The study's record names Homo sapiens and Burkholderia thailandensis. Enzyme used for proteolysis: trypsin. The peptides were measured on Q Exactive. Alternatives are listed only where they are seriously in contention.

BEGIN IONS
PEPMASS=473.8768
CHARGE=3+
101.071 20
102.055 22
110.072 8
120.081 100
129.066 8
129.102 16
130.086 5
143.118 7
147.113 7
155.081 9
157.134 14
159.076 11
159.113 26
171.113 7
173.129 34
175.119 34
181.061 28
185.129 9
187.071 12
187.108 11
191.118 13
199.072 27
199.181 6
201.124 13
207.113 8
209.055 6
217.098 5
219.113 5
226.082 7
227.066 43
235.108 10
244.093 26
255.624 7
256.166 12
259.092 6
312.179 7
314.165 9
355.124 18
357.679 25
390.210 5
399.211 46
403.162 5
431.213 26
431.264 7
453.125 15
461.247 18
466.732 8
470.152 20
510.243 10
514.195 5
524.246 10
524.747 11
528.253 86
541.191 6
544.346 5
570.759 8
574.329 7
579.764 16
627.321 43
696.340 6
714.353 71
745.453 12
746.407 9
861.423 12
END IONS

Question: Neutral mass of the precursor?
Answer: From (m/z − 1.00728) × 3 we get 1418.609 Da.

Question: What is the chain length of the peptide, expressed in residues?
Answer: Its length is 12 residues.

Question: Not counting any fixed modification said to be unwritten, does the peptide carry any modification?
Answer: No modifications to list.

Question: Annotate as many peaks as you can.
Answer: Q immonium 101.07 | a1 102.06 | H immonium 110.07 | F immonium 120.08 | int DA-CO 159.08 | int SV-CO 159.11 | y1 175.12 | int DA 187.07 | int SV 187.11 | int AF-CO 191.12 | int FS-CO 207.11 | int FS-H2O 217.10 | int AF 219.11 | b2-H2O 227.07 | int FS 235.11 | int DQ 244.09 | y4-H2O(2+) 255.62 | y2 312.18 | y5(2+) 314.17 | b3-H2O 355.12 | y6(2+) 357.68 | y3 399.21 | y7(2+) 431.21 | y8(2+) 466.73 | b4-H2O 470.15 | y4-H2O 510.24 | y9(2+) 524.25 | y9(2+) isotope 524.75 | y4 528.25 | b5-H2O 541.19 | y10-NH3(2+) 579.76 | y5 627.32 | y6-H2O 696.34 | y6 714.35 | y7 861.42

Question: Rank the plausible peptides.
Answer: EDQDAFSVESHR
Confidence: near certain

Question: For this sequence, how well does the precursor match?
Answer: The calculated m/z comes out at 473.8760, for an error of +1.6 ppm.

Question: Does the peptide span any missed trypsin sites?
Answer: Count: 0.